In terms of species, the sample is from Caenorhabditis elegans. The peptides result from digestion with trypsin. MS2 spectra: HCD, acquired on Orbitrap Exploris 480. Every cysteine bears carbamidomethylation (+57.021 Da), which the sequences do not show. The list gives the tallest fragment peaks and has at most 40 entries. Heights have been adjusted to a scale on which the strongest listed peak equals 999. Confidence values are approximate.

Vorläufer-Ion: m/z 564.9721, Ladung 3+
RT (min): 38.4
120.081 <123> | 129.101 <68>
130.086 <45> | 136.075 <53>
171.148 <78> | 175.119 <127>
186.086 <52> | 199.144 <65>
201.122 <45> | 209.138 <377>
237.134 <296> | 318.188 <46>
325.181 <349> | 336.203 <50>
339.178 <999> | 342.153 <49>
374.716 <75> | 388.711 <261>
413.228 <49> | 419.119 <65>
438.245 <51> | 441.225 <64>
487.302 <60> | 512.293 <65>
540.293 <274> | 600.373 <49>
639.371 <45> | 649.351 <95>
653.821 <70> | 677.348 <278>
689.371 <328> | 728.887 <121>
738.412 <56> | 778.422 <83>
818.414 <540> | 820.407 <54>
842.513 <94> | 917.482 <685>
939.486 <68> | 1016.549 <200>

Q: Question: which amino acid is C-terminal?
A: Arginine [R].

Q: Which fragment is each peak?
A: 175.119 y1 +R, 689.371 y6, 818.414 y7 +E, 917.482 y8 +V, 1016.549 y9 +V, 728.887 y13^2, 778.422 y14^2 +V, 237.134 b2 +HV, 336.203 b3 +V, 540.293 b5 +FG, 677.348 b6 +H, 339.178 b6^2, 388.711 b7^2 +V, 438.245 b8^2 +V, 653.821 b12^2, 318.188 b3-H2O, 209.138 a2, 512.293 a5, 649.351 a6, 171.148 internal-VV-CO, 199.144 internal-VV, 342.153 internal-FGH, 441.225 internal-VFGH, 120.081 F immonium

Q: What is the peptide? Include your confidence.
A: HVVFGHVVEGMNIVR
Certainty: 99%

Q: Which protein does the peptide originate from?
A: Peptidyl-prolyl cis-trans isomerase E (cyn-13, Q9U2S6), residues 261 to 275.